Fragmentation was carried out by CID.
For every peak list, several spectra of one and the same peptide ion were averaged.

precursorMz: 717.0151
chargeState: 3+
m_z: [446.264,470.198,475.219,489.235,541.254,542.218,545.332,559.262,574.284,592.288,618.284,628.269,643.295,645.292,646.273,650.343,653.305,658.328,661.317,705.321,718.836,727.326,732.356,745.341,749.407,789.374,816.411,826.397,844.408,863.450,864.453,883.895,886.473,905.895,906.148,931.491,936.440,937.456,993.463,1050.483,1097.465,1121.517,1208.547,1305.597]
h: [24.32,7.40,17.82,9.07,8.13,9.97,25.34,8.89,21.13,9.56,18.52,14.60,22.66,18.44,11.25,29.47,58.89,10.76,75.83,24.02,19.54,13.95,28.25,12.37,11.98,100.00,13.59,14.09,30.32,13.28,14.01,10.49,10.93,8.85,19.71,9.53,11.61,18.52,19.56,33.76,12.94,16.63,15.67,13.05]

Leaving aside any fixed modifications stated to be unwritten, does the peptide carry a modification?
No, nothing to report.

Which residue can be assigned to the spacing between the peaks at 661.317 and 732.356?
The match is alanine (A): gap 71.039, residue mass 71.037.

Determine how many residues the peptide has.
Number of residues: 22.

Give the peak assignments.
y4 at 475.219; y5 at 574.284; y14^2 at 653.305; b7 at 658.328; y6 at 661.317; y7 at 732.356; y8 at 789.374; a8 at 816.411; b8-H2O at 826.397; b8 at 844.408; y9 at 936.440; y10 at 993.463; y11 at 1050.483; y12 at 1121.517; y13 at 1208.547; y14 at 1305.597

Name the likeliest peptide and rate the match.
VVVSESGWPSAGGFGASVDNAR - 0.99

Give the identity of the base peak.
The ion y8 gives the peak at m/z 789.374; it corresponds to the last 8 residues (GASVDNAR), charge 1+.

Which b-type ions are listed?
b7 and b8.

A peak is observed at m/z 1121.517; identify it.
m/z 1121.517 corresponds to y12, i.e. the last 12 residues (AGGFGASVDNAR), charge 1+.

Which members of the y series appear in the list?
y4, y5, y6, y7, y8, y9, y10, y11, y12, y13 and y14.